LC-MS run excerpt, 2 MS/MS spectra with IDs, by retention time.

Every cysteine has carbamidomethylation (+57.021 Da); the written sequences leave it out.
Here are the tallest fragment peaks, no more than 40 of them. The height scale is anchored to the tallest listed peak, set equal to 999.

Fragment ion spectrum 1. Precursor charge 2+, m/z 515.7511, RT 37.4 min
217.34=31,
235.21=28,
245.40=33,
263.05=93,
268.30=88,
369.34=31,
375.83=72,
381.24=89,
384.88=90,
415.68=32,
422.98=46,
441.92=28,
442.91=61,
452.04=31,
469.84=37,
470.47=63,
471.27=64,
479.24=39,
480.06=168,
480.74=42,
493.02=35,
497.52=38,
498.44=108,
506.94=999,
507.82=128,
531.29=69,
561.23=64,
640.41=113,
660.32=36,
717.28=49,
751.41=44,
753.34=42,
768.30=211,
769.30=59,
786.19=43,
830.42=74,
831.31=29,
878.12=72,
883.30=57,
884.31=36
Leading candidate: FDQCVLDK[Label:13C(6)], 0.99
Modified residues: a heavy SILAC label on K8 | Bond coverage: 6 of 7 | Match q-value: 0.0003 | Species: Mus musculus
Matched peaks:
268.30	y2
381.24	y3
480.06	y4
640.41	y5
768.30	y6
384.88	y6++
883.30	y7
263.05	b2
506.94	p-H2O++
769.30	y6 13C
884.31	y7 13C

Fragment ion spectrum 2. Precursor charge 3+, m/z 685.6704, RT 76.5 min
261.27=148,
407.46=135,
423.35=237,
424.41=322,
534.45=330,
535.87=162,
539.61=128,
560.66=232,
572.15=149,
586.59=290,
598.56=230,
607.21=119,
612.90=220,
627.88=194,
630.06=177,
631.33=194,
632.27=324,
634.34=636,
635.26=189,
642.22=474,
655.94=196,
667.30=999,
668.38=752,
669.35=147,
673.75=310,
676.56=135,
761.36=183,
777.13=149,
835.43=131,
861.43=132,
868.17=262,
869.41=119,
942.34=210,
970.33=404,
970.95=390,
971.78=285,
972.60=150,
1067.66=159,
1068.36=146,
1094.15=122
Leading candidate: LGFEDLIAEPETTHSFDK[Label:13C(6)], 0.85; alternatively anything else, 0.15
Modified residues: a heavy SILAC label on K18 | Bond coverage: 3 of 17 | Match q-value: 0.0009
Matched peaks:
970.33	y8
1067.66	y9
534.45	y9++
634.34	y11++
423.35	y11+++

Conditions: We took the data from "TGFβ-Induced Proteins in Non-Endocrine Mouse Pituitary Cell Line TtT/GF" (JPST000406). The sample was prepared from Mus musculus. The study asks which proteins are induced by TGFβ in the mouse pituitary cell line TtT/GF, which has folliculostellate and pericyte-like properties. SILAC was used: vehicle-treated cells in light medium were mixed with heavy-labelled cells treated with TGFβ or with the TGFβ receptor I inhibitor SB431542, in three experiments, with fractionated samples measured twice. Peptides were generated by digestion with trypsin. The instrument was LTQ Orbitrap. Fragment masses are of low resolution, good to about 0.5 m/z.